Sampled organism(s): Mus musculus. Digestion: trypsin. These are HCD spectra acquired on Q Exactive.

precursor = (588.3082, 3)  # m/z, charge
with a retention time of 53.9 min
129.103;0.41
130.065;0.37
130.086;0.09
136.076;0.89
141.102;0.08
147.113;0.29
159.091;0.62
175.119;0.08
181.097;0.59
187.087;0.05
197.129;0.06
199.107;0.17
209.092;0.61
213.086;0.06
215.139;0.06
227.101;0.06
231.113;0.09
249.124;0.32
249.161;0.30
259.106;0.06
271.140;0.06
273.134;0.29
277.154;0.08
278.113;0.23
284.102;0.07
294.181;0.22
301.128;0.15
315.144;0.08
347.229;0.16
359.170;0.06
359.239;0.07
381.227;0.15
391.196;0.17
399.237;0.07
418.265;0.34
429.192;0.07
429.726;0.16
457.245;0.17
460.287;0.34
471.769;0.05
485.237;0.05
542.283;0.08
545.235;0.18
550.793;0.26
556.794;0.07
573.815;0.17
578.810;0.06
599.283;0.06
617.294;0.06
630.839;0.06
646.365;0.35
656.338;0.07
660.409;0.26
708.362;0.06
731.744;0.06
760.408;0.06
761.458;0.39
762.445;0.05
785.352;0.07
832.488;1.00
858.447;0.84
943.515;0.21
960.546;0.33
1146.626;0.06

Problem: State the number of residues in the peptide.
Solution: Residue count: 14.

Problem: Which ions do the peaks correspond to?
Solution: y1 +K (147.113) | y3 +SL (347.229) | y4 +A (418.265) | y5 +K(+114.04) (660.409) | y6 +T (761.458) | y6(2+) (381.227) | y7 +A (832.488) | y8 +Q (960.546) | y9 +W (1146.626) | y9(2+) (573.815) | y10(2+) +N (630.839) | b2 +EP (227.101) | b5 +LYN (617.294) | y1-H2O (129.103) | y1-NH3 (130.086) | y8-NH3 (943.515) | y8-H2O(2+) (471.769) | y12-NH3(2+) (760.408) | b2-H2O (209.092) | b4-H2O (485.237) | b5-H2O (599.283) | b6-H2O (785.352) | a2 (199.107) | int(LY-CO) (249.161) | int(NW-CO) (273.134) | int(LY) (277.154) | int(YN) (278.113) | int(NW) (301.128) | int(WQ) (315.144) | int(LYN) (391.196) | immonium Y (136.076) | immonium W (159.091)

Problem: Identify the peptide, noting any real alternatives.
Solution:
1. EPLYNWQATK(+114.04)ASLK (confidence 99%)

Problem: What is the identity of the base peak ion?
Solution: The signal at m/z 832.488 is annotated y7: the last 7 residues (ATKASLK), charge 1+.

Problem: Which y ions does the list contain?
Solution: y1, y3, y4, y5, y6, y7, y8, y9 and y10.

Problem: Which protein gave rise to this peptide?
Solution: BTB/POZ domain-containing protein 1 (Btbd1, P58544), residues 49 to 62.

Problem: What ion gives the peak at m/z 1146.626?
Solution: The peak at m/z 1146.626 is the ion y9, which here means the last 9 residues (WQATKASLK), charge 1+.